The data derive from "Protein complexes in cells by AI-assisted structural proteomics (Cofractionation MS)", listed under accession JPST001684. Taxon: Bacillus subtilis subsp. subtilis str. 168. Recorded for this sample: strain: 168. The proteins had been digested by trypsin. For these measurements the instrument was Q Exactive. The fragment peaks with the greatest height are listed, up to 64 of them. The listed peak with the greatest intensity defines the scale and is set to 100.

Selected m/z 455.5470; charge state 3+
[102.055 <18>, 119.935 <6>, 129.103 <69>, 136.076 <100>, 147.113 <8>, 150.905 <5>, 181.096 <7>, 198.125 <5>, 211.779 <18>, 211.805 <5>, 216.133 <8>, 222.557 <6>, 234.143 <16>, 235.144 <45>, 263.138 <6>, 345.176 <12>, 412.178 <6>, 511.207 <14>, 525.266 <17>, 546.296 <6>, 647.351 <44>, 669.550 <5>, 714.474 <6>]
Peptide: KSEDDETREQK
How sure: strong
Modifications: none
Theoretical neutral mass: 1363.6216 Da
Protein match: Uncharacterized spore protein YtfJ (ytfJ, O34806)
Neutral mass: 1363.619 Da
Peak annotations:
[102.055 <18> Imm-E, 119.935 <6> unknown, 129.103 <69> y1-H2O, 136.076 <100> unknown, 147.113 <8> y1, 150.905 <5> unknown, 181.096 <7> unknown, 198.125 <5> b2-H2O, 211.779 <18> unknown, 211.805 <5> unknown, 216.133 <8> b2, 222.557 <6> unknown, 234.143 <16> unknown, 235.144 <45> unknown, 263.138 <6> unknown, 345.176 <12> b3, 412.178 <6> unknown, 511.207 <14> unknown, 525.266 <17> unknown, 546.296 <6> unknown, 647.351 <44> unknown, 669.550 <5> unknown, 714.474 <6> unknown]